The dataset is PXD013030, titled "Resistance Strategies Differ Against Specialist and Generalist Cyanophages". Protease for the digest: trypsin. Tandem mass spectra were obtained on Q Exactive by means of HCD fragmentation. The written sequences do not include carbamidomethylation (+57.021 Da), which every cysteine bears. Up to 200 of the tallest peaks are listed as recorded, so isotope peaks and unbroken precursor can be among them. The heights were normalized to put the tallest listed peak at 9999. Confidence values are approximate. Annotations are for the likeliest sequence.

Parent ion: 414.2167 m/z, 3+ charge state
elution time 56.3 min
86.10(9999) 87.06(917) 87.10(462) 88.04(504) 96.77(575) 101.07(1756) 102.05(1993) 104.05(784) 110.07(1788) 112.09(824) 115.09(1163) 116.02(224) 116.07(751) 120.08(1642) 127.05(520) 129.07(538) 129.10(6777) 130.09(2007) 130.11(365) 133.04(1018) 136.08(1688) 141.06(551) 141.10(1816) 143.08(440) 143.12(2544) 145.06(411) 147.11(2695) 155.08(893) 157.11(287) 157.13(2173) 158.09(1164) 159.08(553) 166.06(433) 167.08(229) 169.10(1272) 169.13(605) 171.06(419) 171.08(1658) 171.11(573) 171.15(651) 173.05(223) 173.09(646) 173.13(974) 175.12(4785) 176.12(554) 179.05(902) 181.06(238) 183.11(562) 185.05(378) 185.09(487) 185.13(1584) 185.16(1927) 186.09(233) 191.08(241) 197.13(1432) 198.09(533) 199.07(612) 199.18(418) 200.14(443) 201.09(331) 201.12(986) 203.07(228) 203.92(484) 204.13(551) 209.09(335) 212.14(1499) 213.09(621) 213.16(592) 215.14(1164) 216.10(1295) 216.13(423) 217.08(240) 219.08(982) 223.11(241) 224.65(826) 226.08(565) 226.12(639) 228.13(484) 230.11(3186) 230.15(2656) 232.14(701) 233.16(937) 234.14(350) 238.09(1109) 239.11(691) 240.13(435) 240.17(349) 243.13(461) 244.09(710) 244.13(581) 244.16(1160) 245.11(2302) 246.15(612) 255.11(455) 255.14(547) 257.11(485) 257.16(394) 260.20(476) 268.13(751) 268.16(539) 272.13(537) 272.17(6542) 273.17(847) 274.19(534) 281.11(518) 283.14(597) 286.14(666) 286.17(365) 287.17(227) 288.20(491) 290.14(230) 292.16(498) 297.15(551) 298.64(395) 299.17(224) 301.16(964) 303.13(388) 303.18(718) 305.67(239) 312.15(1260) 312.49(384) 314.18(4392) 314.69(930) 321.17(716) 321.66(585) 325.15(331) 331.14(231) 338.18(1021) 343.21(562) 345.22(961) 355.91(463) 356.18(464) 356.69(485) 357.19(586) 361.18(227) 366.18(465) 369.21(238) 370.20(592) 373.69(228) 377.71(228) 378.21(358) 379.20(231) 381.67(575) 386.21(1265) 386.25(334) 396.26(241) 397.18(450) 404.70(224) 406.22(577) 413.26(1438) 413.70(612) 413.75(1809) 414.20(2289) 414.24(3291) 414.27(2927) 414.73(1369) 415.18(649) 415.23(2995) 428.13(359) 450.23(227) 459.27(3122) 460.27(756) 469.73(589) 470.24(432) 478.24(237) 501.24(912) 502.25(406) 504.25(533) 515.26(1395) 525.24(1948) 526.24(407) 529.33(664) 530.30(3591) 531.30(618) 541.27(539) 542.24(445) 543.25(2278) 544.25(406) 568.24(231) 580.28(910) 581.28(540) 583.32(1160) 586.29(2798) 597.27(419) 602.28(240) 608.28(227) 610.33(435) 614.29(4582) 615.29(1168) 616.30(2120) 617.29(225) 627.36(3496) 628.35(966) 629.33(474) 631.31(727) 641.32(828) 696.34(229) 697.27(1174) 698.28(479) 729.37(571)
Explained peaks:
m/z 175.12: y1
m/z 274.19: y2
m/z 345.22: y3
m/z 459.27: y4
m/z 530.30: y5
m/z 627.36: y6
m/z 314.18: y6^2
m/z 272.13: b2
m/z 543.25: b5
m/z 614.29: b6
m/z 157.11: y1-H2O
m/z 158.09: y1-NH3
m/z 257.16: y2-NH3
m/z 610.33: y6-NH3
m/z 305.67: y6-NH3^2
m/z 255.11: b2-NH3
m/z 525.24: b5-H2O
m/z 298.64: b6-H2O^2
m/z 88.04: a1
m/z 515.26: a5
m/z 586.29: a6
m/z 240.13: int APA
m/z 283.14: int PAN
m/z 87.06: imm. N
m/z 112.09: imm. R-NH3
m/z 176.12: y1 isotope
m/z 460.27: y4 isotope
m/z 526.24: b5-H2O isotope
m/z 531.30: y5 isotope
m/z 544.25: b5 isotope
m/z 615.29: b6 isotope
Peptide matches: {"DRPSSAPANAVR": "99%"}
Explained intensity: 22%; Backbone bonds with an ion: 8 of 11; Order taken from the database: D1-R2, P3-S5